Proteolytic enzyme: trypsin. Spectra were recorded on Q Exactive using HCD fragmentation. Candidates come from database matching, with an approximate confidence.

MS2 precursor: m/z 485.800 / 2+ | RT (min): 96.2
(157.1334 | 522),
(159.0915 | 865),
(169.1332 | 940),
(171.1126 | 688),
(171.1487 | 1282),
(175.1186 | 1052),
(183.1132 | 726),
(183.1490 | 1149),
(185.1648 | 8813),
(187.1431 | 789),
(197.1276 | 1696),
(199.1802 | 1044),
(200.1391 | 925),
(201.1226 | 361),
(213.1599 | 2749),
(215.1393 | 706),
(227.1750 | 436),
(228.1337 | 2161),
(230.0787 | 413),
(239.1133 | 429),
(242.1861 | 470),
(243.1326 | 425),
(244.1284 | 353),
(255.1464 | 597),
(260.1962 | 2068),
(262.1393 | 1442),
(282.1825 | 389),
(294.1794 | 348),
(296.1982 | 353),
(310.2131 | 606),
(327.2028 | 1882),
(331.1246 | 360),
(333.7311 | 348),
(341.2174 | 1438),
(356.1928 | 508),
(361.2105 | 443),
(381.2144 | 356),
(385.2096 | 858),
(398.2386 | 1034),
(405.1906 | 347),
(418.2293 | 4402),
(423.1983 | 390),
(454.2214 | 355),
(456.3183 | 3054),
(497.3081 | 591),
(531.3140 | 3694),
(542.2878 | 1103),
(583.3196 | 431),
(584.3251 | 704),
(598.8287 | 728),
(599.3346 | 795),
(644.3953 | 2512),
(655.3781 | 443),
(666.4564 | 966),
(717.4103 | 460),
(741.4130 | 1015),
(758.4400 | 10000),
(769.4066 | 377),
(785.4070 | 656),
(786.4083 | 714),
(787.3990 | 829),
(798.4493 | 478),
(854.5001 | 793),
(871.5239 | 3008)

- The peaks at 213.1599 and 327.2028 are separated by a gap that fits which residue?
  Gap of 114.0429 observed, consistent with residue mass 114.0429 for asparagine (N).

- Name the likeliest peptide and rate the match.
  * VLNLLGVDK (prob. 99%)

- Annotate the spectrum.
  y7 758.4400
a2 185.1648
y4 418.2293
y5 531.3140
y8 871.5239
b2 213.1599
y6 644.3953
internal LN 228.1337
b3 327.2028
y2 262.1393
internal LNL 341.2174
internal LL-CO 199.1802
internal NLLG 398.2386
y7-NH3 741.4130
internal LN-CO 200.1391
internal LGVD 385.2096
y8-NH3 854.5001
internal LG 171.1126
y3 361.2105
internal LL 227.1750
y2-H2O 244.1284

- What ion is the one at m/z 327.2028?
  m/z 327.2028: b3, the first 3 residues (VLN), charge 1+.

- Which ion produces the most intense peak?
  At m/z 758.4400 the ion is y7, which denotes the last 7 residues (NLLGVDK), charge 1+.